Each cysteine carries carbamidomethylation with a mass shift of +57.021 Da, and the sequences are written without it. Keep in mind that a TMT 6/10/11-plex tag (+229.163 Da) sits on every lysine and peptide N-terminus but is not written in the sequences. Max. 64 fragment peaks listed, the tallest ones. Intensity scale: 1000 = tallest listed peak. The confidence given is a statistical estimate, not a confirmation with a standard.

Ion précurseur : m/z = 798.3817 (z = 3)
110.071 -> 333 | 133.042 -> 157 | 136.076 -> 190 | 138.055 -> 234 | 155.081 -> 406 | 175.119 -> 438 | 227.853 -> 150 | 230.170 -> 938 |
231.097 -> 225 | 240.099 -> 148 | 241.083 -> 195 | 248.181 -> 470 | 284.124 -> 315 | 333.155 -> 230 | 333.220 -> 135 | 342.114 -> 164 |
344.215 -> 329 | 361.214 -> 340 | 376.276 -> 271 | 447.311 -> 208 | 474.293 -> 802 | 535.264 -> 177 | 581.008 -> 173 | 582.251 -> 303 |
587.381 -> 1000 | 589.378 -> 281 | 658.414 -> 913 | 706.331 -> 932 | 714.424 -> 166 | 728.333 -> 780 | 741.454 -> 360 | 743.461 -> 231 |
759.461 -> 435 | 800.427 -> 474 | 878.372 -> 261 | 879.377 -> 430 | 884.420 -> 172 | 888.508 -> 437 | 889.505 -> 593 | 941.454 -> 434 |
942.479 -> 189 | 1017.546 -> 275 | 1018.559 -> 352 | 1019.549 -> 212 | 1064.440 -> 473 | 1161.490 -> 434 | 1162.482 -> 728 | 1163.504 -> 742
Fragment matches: 133.042 C(cam) immonium, 175.119 y1, 230.170 intact tag, 284.124 internal PGE, 361.214 b1, 474.293 b2, 535.264 y4, 587.381 b3, 658.414 b4, 706.331 y6, 741.454 b5-H2O, 759.461 b5, 878.372 y8, 888.508 b6, 1017.546 b7, 1064.440 y10, 1161.490 y11
Best hit: MLLATEEQSPGEGDGNCVTR
How sure: 0.99
PTMs: only the fixed ones; Formula: C94[13C]4H162N27[15N]O37S2; Precursor error: +1.3 ppm; Bond coverage: 13 of 19; Measured neutral mass: 2392.123 Da; Peptide ends: one end was not made by the enzyme; Order not shown by the fragments: Q8-S9, G11-E12, G13-D14, G15-N16, C17-T19

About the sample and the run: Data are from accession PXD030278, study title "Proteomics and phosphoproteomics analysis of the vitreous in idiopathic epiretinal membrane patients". The sample was obtained from Homo sapiens. Conditions of this sample: material: vitreous humor. Proteins were digested with trypsin. The mass spectrometer used was Orbitrap Exploris 480, with HCD as the fragmentation method.